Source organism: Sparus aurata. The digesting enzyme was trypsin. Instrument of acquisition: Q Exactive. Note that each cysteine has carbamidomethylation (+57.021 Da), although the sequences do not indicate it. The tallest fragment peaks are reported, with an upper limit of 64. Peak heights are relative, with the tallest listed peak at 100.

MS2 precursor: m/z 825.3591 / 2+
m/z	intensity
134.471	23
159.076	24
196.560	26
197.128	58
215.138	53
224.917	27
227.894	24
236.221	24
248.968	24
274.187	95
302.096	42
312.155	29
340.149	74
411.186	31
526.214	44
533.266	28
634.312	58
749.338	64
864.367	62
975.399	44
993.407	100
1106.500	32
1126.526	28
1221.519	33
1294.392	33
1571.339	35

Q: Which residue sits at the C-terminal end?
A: Arginine, written R.

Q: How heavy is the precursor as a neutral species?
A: Evaluating 2 × (m/z − 1.00728) gives 1648.704 Da.

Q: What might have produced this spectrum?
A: ELDADIEDDTSGDVR
P(correct): 99%

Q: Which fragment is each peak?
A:
- a2, 215.138
- y2, 274.187
- int. DAD, 302.096
- b3-H2O, 340.149
- b4-H2O, 411.186
- b5-H2O, 526.214
- y5, 533.266
- y6, 634.312
- y7, 749.338
- y8, 864.367
- y9-H2O, 975.399
- y9, 993.407
- y10, 1106.500
- y11, 1221.519